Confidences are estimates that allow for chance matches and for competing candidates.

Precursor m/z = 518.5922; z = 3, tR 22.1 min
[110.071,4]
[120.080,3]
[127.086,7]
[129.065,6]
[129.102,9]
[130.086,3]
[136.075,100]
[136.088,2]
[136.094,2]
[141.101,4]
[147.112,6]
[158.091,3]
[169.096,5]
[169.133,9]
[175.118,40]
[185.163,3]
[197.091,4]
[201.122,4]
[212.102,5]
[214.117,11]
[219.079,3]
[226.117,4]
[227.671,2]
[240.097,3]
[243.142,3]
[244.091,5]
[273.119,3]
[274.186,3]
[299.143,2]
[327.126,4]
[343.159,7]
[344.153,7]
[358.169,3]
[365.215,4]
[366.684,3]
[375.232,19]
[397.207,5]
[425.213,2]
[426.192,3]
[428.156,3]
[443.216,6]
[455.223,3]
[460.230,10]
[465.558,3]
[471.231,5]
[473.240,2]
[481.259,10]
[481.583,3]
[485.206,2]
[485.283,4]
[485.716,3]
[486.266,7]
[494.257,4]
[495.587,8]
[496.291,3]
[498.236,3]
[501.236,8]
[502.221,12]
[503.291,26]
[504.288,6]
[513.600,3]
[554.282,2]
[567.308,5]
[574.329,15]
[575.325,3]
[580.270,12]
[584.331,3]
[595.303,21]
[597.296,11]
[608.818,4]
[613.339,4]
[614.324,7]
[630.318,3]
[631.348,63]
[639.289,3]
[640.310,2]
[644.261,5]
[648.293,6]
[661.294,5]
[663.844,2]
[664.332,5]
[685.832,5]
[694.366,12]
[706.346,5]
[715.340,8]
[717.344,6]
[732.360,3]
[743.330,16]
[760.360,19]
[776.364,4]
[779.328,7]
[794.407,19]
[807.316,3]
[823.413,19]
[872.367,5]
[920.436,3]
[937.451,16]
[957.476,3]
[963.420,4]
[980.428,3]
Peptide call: VPNDK[Carbamyl]YYGAQTVR (prob. 0.55) or [Carbamyl]-VPNDKYYGAQTVR (prob. 0.30)
Positional isomers that this scan does not fully resolve.
Source protein: Fumarate hydratase, mitochondrial (FH, P07954)
Species: Homo sapiens
Observed mass: 1552.755 Da
Assignments under the best match:
- int GA, 129.065
- Imm-Y, 136.075
- y1-NH3, 158.091
- a2, 169.133
- y1, 175.118
- int TV, 201.122
- int PN, 212.102
- y4-H2O^2, 243.142
- y2, 274.186
- int PND, 327.126
- int GAQT, 358.169
- y3, 375.232
- b4, 426.192
- y4-H2O, 485.283
- y4-NH3, 486.266
- int K[Carbamyl]YY, 498.236
- y4, 503.291
- y5, 574.329
- b5-NH3, 580.270
- b5, 597.296
- y6-H2O, 613.339
- y6-NH3, 614.324
- y6, 631.348
- int PNDK[Carbamyl]Y, 661.294
- a6, 732.360
- b6-NH3, 743.330
- b6, 760.360
- y7, 794.407
- y8, 957.476
- b8-NH3, 963.420
- b8, 980.428

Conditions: The sample is from Homo sapiens. Recorded for this sample: material: colon biopsy tissue; clinical group: severe ulcerative colitis; treatment: none (no infliximab history). Digested with trypsin. Tandem mass spectra were obtained on Orbitrap Exploris 480 by means of HCD fragmentation.